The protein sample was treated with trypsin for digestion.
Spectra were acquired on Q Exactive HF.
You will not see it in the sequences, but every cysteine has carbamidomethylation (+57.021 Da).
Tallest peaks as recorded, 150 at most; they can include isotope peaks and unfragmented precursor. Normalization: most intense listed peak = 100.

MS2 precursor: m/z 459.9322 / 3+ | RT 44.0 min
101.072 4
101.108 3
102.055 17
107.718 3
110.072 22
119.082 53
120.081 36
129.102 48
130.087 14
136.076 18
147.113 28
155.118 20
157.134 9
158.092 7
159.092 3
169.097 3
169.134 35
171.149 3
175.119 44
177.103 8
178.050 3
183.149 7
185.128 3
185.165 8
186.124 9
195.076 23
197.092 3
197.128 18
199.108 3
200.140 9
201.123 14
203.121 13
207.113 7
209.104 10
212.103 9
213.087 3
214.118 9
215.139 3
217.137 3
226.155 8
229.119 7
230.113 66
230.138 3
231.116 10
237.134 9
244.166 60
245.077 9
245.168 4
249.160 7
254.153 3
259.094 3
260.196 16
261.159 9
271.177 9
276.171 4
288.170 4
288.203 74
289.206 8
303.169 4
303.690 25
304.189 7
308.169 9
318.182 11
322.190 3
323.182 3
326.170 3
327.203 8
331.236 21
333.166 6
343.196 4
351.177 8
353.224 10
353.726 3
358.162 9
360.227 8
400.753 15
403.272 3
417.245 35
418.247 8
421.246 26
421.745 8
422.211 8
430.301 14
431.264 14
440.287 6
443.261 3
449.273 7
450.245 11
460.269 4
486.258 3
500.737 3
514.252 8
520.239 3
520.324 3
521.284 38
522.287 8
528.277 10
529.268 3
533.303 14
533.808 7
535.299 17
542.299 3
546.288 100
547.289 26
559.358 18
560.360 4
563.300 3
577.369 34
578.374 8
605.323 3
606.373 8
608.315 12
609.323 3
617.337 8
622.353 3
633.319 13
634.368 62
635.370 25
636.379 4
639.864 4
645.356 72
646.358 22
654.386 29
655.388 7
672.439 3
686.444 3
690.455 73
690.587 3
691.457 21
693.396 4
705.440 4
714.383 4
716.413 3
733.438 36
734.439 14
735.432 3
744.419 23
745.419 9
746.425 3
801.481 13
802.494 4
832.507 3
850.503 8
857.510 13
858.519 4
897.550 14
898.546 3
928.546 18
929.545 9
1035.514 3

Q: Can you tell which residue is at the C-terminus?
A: Arginine (R)

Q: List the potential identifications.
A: {"VNVHALVVEELR": "99%"}

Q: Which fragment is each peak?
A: y1 = 175.119, y2 = 288.203, y3 = 417.245, y4 = 546.288, y5 = 645.356, y5²⁺ = 323.182, y6 = 744.419, y7 = 857.510, y8 = 928.546, y9²⁺ = 533.303, y11²⁺ = 639.864, b2 = 214.118, b4 = 450.245, b5 = 521.284, b6 = 634.368, b7 = 733.438, b8 = 832.507, y1-NH3 = 158.092, y2-NH3 = 271.177, y4-H2O = 528.277, y4-NH3 = 529.268, b2-NH3 = 197.092, b6-NH3 = 617.337, b7-NH3 = 716.413, a2 = 186.124, a6 = 606.373, a7 = 705.440, VHA internal = 308.169, HAL internal = 322.190, NVH internal = 351.177, VEE internal = 358.162, immonium E = 102.055, immonium H = 110.072, y2 iso1 = 289.206, y3 iso1 = 418.247, b5 iso1 = 522.287, y9²⁺ iso1 = 533.808, y4 iso1 = 547.289, b6 iso1 = 635.370, y5 iso1 = 646.358, b7 iso1 = 734.439, y6 iso1 = 745.419, y6 iso2 = 746.425, y7 iso1 = 858.519, y8 iso1 = 929.545

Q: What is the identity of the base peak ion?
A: The peak at m/z 546.288 is y4: the last 4 residues (EELR), charge 1+.

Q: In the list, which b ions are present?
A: b2, b4, b5, b6, b7 and b8.